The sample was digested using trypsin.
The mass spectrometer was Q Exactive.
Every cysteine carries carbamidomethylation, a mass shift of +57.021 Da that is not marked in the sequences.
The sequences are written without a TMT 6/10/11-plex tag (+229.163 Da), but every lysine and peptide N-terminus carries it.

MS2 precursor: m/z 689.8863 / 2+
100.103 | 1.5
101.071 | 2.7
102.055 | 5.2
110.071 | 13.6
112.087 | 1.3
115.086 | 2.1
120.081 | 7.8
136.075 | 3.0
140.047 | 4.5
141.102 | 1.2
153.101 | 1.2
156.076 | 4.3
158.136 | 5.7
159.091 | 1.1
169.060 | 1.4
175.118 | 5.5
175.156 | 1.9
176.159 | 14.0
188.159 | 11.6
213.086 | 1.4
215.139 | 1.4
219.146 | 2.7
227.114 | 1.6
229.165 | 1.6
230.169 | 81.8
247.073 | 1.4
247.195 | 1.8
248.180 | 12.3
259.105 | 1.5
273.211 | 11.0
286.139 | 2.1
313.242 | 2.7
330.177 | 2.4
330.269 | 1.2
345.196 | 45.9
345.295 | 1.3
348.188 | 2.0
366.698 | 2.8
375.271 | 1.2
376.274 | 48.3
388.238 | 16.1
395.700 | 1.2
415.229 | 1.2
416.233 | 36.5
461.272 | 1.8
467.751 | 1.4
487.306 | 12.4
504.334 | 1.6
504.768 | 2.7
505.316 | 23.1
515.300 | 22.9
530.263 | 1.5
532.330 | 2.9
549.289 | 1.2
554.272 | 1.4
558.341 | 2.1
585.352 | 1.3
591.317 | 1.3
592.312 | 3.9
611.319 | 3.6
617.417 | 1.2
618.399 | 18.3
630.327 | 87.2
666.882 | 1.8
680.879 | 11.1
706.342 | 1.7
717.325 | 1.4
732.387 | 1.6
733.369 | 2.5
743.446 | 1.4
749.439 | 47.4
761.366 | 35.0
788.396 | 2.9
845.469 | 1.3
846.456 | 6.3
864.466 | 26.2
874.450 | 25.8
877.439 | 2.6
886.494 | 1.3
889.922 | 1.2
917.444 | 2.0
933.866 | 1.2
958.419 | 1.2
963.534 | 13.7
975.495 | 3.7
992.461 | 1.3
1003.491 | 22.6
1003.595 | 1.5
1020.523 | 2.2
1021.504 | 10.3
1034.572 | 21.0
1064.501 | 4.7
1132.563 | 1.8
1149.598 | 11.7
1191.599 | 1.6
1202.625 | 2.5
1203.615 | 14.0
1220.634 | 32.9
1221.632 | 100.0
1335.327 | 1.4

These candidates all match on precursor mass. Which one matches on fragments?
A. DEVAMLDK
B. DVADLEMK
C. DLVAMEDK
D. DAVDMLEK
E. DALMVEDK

Answer: D
The number of matched b and y ions is 4 for A, 8 for B, 4 for C, 14 for D and 6 for E.

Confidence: confident
Ion assignments: 376.274 y1 +K; 505.316 y2 +E; 618.399 y3 +L; 749.439 y4 +M; 864.466 y5 +D; 963.534 y6 +V; 1034.572 y7 +A; 345.196 b1 +D; 416.233 b2 +A; 515.300 b3 +V; 630.327 b4 +D; 761.366 b5 +M; 874.450 b6 +L; 1003.491 b7 +E; 846.456 y5-18; 388.238 a2; 487.306 a3; 733.369 a5; 975.495 a7; 680.879 precursor-18^2+; 247.073 int DM; 286.139 int AVD; 102.055 immonium E; 230.169 whole tag